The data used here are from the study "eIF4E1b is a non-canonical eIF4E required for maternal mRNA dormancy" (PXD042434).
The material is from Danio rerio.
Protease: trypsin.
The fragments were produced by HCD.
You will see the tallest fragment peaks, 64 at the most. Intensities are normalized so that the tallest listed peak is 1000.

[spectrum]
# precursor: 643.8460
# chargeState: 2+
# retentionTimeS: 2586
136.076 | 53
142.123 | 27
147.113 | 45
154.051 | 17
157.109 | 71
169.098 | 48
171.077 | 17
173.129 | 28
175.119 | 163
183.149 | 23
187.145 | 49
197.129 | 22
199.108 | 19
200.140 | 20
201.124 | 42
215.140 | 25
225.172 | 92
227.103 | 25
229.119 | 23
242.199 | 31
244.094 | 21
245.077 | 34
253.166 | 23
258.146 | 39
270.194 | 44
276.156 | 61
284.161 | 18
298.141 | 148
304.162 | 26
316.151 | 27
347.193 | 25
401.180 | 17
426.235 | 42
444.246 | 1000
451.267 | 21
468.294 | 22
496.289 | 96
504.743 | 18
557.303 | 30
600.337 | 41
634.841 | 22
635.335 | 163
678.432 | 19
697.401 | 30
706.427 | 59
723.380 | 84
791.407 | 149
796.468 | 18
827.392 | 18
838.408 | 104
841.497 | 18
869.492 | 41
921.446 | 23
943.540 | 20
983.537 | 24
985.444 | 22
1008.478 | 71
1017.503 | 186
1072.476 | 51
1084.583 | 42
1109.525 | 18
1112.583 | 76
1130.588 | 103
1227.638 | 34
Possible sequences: {"RLPEPLYNER": 0.99}
Mass error: -0.3 ppm | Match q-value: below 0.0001 | Source protein: Cytochrome b-c1 complex subunit 7 (uqcrb, Q4VBV1) | Protein positions: 50-59 | Taxon: Danio rerio | Measured neutral mass: 1285.677 Da | Residues whose order the peaks leave open: P3-E4, P5-L6
Labelled peaks: 175.119: y1+, 304.162: y2+, 791.407: y6+, 1017.503: y8+, 1130.588: y9+, 270.194: b2+, 496.289: b4+, 706.427: b6+, 869.492: b7+, 983.537: b8+, 1112.583: b9+, 157.109: y1-H2O+, 401.180: y3-NH3+, 253.166: b2-NH3+, 242.199: a2+, 468.294: a4+, 678.432: a6+, 841.497: a7+, 1084.583: a9+, 634.841: p-H2O++, 635.335: p-NH3++, 136.076: Imm-Y
Probably co-isolated: LTSM(+15.99)DGSQYIR, charge 2, m/z 643.81; its peaks: 215.140: b2+, 451.267: y3+, 723.380: y6+, 838.408: y7+, 985.444: y8+, 1072.476: y9+